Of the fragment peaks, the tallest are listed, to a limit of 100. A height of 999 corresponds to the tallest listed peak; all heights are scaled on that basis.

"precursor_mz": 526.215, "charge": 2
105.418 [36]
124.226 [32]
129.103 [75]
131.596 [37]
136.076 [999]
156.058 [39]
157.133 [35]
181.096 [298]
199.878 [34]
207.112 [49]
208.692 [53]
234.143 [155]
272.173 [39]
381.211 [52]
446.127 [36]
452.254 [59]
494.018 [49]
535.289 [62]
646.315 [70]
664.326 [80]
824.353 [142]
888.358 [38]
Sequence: YC[Carbamidomethyl]EM[Oxidation]AFSK, 0.99
Mods: carbamidomethylation on C2 and oxidation on M4
Calculated mass: 1050.4151 Da
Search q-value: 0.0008
Measured neutral mass: 1050.415 Da
Fragment annotation:
136.076 → Imm-Y
234.143 → y2+
664.326 → y6-CH4SO+
129.103 → y1-H2O+
535.289 → y5-CH4SO+
452.254 → y4+
381.211 → y3+
888.358 → y7+

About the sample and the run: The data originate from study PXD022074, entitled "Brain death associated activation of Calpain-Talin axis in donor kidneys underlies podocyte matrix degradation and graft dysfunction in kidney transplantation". The sample comes from Homo sapiens. Recorded for this sample: run type: fraction series; material: kidney cortex biopsy, pooled; fraction: gel slice 01. Digestion enzyme: trypsin. Mass spectrometer used: Q Exactive HF.